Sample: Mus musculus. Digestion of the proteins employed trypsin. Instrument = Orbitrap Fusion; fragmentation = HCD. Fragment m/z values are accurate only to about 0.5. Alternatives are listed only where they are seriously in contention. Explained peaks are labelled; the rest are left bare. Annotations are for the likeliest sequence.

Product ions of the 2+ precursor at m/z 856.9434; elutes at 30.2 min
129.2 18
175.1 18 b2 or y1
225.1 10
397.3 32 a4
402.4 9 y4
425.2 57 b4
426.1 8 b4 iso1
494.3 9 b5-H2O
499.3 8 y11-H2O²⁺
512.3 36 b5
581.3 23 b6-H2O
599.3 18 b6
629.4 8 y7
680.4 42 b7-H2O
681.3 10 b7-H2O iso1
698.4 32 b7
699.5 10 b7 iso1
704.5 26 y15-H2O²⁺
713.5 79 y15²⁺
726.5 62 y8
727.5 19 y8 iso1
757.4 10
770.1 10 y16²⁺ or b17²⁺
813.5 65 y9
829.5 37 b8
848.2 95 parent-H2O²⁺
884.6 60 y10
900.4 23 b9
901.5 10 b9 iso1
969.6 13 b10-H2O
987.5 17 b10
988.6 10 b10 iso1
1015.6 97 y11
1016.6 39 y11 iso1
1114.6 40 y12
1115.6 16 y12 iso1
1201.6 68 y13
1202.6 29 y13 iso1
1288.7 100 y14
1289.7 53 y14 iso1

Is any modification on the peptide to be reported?
No, none to report.

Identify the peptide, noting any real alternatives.
SSLHSSVMASPGGLGAVR
Certainty: 0.99

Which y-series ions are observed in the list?
y4, y7, y8, y9, y10, y11, y12, y13, y14 and y15.

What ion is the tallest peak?
Peak at m/z 1288.7, assigned y14: the last 14 residues (SSVMASPGGLGAVR), charge 1+.